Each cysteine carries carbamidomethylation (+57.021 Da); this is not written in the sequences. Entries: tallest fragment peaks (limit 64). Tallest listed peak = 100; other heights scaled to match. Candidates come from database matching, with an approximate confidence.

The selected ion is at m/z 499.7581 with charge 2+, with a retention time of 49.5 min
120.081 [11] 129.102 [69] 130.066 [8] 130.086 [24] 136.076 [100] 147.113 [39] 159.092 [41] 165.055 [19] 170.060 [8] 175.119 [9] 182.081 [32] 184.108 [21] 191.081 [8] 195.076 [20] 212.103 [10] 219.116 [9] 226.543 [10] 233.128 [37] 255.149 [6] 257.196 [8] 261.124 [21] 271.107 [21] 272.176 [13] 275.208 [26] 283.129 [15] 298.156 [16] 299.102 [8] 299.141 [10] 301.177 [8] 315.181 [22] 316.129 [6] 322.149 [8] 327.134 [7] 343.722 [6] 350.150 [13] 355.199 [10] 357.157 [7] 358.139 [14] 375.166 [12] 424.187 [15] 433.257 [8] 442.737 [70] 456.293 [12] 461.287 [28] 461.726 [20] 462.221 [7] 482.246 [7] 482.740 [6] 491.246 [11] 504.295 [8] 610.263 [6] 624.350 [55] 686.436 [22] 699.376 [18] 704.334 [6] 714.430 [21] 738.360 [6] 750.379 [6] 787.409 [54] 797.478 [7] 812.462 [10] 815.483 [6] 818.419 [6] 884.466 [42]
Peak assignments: 147.113: y_1 +K, 275.208: y_2 +K, 461.287: y_3 +W, 624.350: y_4 +Y, 787.409: y_5 +Y, 884.466: y_6 +P, 442.737: y_6²⁺, 212.103: b_2 +NP, 375.166: b_3 +Y, 129.102: y_1-H2O, 130.086: y_1-NH3, 257.196: y_2-H2O, 195.076: b_2-NH3, 357.157: b_3-H2O, 358.139: b_3-NH3, 184.108: a_2, 491.246: precursor-NH3²⁺, 233.128: internal PY-CO, 261.124: internal PY, 299.141: internal YY-CO, 315.181: internal WK, 327.134: internal YY, 350.150: internal YW, 424.187: internal PYY, 610.263: internal PYYW, 738.360: internal PYYWK, 136.076: Y immonium, 159.092: W immonium
Interpretation: NPYYWKK - 0.99
PTMs: none
Chemical formula: C50H67N11O11
Calculated mass: 997.5022 Da
Precursor error: -0.5 ppm
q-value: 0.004
Measured neutral mass: 997.502 Da
Termini: one end was not made by the enzyme

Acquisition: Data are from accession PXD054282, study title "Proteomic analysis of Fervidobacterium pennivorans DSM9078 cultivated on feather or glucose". The sample under study is from Fervidobacterium pennivorans DSM 9078. The proteins had been digested by trypsin. Spectra were acquired on Orbitrap Exploris 480.